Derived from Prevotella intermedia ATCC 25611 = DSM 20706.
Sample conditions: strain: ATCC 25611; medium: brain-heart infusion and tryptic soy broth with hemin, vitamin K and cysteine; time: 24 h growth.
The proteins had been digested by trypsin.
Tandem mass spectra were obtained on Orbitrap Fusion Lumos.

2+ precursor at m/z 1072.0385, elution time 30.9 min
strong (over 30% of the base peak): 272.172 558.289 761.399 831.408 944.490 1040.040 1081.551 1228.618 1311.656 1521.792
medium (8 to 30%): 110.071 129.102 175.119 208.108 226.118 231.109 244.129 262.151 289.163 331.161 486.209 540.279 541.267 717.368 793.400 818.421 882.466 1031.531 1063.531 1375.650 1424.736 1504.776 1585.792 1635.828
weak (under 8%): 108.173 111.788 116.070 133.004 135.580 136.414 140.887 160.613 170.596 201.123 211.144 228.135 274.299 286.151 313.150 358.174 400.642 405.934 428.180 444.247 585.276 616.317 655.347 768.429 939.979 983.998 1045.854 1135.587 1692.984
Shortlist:
* LSDKNPIM(+15.99)FHLNTNNVNR (confidence 99%)
Theoretical neutral mass: 2142.0640 Da | Bonds covered: 13 of 17 | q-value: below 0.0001
Matched peaks: 175.119 is y1, 289.163 is y2, 616.317 is y5, 717.368 is y6, 831.408 is y7, 944.490 is y8, 1081.551 is y9, 1228.618 is y10, 1375.650 is y11, 1585.792 is y13, 793.400 is y13^2+, 201.123 is b2, 444.247 is b4, 558.289 is b5, 655.347 is b6, 768.429 is b7, 1311.656 is y11-64, 1424.736 is y12-64, 1521.792 is y13-64, 761.399 is y13-64^2+, 1635.828 is y14-64, 540.279 is b5-18, 541.267 is b5-17, 1135.587 is b10-64, 1040.040 is p-64^2+, 1063.531 is p-17^2+, 211.144 is PI internal, 228.135 is LN internal, 244.129 is DK internal, 313.150 is SDK-18 internal, 331.161 is SDK internal, 358.174 is DKN internal, 110.071 is imm. H